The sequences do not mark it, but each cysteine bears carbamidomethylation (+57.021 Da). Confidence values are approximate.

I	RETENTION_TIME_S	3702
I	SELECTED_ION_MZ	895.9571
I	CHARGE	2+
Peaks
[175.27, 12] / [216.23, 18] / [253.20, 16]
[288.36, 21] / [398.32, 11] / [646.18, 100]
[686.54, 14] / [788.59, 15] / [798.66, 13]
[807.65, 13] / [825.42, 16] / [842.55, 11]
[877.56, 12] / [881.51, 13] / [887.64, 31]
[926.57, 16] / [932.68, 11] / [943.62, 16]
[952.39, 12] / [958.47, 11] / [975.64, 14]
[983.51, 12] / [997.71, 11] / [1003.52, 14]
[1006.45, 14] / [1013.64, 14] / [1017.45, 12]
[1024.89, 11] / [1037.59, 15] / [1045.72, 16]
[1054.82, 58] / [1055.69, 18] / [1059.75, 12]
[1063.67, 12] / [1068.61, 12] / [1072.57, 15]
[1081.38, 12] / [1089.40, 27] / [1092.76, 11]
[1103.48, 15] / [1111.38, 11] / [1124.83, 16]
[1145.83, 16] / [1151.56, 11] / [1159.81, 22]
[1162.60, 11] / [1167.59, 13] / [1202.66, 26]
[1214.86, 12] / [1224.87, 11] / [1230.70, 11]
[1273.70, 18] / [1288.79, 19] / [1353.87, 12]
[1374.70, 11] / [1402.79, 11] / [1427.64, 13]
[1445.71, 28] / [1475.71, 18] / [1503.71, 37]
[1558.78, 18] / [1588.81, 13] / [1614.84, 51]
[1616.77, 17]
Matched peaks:
y1 +R: 175.27
y2 +L: 288.36
y5 +LRE: 686.54
y7 +QE: 943.62
y8 +E: 1072.57
y10++ +AF: 646.18
y13++ +LGD: 788.59
b2 +SQ: 216.23
b12: 1374.70
b13 +E: 1503.71
b14 +L: 1616.77
y7-NH3: 926.57
y9-NH3: 1202.66
y10-NH3: 1273.70
y12-NH3: 1445.71
y13-NH3: 1558.78
b9-H2O: 958.47
Best match: SQLGDAFEQELRELR
Probability: 99%
Competing matches: none in contention
Modified residues: none
Theoretical neutral mass: 1789.8959 Da
Error: +2.1 ppm
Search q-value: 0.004
Taxon: Pogona vitticeps

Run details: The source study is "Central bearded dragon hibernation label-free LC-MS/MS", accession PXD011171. The sample comes from Pogona vitticeps. Proteins were cut into peptides with trypsin. Data were collected on Orbitrap Fusion Lumos. The fragment scans are low resolution (about ±0.5 m/z).